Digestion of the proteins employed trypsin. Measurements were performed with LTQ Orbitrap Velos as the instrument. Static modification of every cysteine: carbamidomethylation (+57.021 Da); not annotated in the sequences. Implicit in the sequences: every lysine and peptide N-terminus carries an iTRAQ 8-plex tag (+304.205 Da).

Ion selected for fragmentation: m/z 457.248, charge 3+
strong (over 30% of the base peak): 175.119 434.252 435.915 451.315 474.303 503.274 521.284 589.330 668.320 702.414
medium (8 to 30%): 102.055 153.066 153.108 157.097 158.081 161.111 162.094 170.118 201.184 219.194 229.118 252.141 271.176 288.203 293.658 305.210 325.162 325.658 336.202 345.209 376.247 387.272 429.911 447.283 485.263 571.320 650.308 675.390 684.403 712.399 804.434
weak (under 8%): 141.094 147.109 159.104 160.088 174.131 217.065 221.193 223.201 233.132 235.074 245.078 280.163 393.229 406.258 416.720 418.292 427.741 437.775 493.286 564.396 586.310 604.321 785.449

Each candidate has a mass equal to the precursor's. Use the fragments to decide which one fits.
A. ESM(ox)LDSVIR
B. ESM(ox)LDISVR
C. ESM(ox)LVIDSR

A fits best.

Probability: 99%
Marked peaks: imm(E) 102.06; y1 175.12; int(SM(ox)-H2O) 217.07; int(LD) 229.12; int(SM(ox)) 235.07; y2-NH3 271.18; y2 288.20; cleaved tag 305.21; y3 387.27; a1 406.26; b1 434.25; p-CH4SO+++ 435.92; y4 474.30; b2-H2O 503.27; b2 521.28; y5-H2O 571.32; y5 589.33; b3-CH4SO 604.32; b3-H2O 650.31; b3 668.32; y6-H2O 684.40; y6 702.41; y7-CH4SO 785.45